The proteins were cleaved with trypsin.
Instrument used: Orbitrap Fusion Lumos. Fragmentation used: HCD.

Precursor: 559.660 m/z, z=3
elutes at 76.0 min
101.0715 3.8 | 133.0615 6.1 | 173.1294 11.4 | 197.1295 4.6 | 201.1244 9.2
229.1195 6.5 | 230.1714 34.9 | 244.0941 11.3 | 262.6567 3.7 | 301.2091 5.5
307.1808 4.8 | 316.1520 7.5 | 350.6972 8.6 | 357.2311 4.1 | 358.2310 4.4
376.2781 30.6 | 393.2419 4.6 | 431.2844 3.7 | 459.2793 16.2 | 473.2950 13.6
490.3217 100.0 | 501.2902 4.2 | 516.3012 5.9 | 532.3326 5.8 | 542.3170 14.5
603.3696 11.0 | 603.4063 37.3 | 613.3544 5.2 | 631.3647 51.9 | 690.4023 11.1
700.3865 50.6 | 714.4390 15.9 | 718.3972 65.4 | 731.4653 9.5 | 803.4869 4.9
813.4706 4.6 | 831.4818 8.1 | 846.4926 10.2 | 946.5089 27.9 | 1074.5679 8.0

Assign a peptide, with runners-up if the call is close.
1) [TMT6plex]-AGTTASLDQLNK[TMT6plex] (confidence 0.99)

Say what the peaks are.
376.2781 → y1
490.3217 → y2
603.4063 → y3
731.4653 → y4
846.4926 → y5
301.2091 → b1
358.2310 → b2
459.2793 → b3
631.3647 → b5
718.3972 → b6
831.4818 → b7
946.5089 → b8
1074.5679 → b9
473.2950 → y2-NH3
714.4390 → y4-NH3
542.3170 → b4-H2O
613.3544 → b5-H2O
700.3865 → b6-H2O
813.4706 → b7-H2O
431.2844 → a3
603.3696 → a5
690.4023 → a6
803.4869 → a7
173.1294 → internal-SL-CO
201.1244 → internal-SL
229.1195 → internal-LD
244.0941 → internal-DQ
316.1520 → internal-SLD
101.0715 → Q immonium
230.1714 → whole tag

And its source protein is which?
NADPH-dependent FMN reductase (Dhaf_2588, B8FVA6), residues 126 to 137.

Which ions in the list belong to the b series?
b1, b2, b3, b5, b6, b7, b8 and b9.

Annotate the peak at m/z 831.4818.
m/z 831.4818 corresponds to b7, i.e. the first 7 residues (AGTTASL), charge 1+.

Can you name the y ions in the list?
y1, y2, y3, y4 and y5.